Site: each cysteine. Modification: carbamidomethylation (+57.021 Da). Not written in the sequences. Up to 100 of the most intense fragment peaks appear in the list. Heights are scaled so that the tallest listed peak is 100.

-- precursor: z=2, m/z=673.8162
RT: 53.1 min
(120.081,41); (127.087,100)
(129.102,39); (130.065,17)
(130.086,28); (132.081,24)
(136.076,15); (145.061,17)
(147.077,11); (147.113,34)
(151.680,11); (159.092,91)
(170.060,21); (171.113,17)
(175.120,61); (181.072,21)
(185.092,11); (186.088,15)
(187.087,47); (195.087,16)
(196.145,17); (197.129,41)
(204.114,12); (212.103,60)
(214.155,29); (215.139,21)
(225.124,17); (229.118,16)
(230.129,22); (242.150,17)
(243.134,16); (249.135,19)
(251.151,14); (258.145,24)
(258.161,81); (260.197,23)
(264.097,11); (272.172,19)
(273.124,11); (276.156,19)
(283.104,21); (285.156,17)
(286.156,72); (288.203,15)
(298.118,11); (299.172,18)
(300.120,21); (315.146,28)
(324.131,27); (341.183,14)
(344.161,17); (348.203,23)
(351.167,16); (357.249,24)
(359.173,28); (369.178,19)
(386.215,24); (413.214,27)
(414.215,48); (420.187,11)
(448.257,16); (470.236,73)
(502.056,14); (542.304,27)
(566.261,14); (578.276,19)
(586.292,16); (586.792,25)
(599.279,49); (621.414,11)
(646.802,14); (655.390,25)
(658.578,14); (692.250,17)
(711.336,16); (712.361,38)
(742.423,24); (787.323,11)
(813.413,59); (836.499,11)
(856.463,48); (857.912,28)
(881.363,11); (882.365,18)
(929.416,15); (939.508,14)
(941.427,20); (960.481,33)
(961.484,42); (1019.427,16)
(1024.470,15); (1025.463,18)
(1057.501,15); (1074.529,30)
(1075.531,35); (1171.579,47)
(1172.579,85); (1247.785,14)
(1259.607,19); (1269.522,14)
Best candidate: SSPN(deam)FTLEGHEK
Estimated confidence: low
Competing matches: SSPNFTLEGHEK via the M+1 peak [low]
Deamidation and a 13C precursor both add about 1 Da.
Observed mass: 1345.618 Da
Annotated peaks (best match):
120.08 → immonium F
129.10 → y1-H2O
130.09 → y1-NH3
147.08 → a2
147.11 → y1
258.15 → y2-H2O
276.16 → y2
300.12 → int. SPN(deam)
324.13 → int. EGH
413.21 → y3
470.24 → y4
578.28 → y10-NH3++
599.28 → y5
712.36 → y6
813.41 → y7
960.48 → y8
1057.50 → y9-H2O

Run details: Organism(s): Homo sapiens. Recorded for this sample: clinical group: histologically normal; time: adult; material: CD4+ T cells; extract: basic reversed-phase peptide fractionation; method: basic reversed-phase fractionation, LTQ Orbitrap Elite; fraction: 16. Precursor fragmentation: HCD.